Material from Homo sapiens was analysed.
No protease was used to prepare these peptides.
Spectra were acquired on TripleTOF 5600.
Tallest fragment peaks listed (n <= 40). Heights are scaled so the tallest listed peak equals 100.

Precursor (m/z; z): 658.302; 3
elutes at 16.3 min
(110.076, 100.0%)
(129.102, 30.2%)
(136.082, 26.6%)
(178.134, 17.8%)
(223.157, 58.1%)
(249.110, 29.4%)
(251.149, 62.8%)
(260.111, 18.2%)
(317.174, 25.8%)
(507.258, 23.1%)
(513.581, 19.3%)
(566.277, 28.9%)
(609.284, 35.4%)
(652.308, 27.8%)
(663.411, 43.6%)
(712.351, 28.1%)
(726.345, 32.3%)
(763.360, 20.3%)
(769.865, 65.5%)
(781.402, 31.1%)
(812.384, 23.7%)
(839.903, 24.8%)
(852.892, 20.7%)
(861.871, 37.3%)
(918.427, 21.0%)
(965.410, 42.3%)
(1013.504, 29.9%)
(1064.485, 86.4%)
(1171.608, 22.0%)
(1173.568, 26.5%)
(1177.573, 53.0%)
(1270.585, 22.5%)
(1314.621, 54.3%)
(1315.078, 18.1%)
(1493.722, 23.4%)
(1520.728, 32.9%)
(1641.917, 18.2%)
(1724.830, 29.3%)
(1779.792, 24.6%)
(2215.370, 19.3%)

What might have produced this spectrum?
HLVQYRTDWDHSWTE
Certainty: very high
Lower-ranked matches: none

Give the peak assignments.
a2 at 223.16 | y2 at 249.11 | b2 at 251.15 | b8²⁺ at 507.26 | precursor-H2O³⁺ at 652.31 | b11²⁺ at 726.35 | b12²⁺ at 769.87 | y13-H2O²⁺ at 852.89 | y13²⁺ at 861.87 | y14²⁺ at 918.43 | b8 at 1013.50 | b10 at 1314.62 | b12-H2O at 1520.73 | b13 at 1724.83

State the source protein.
Cytokine receptor common subunit gamma (IL2RG, P31785), residues 185 to 199.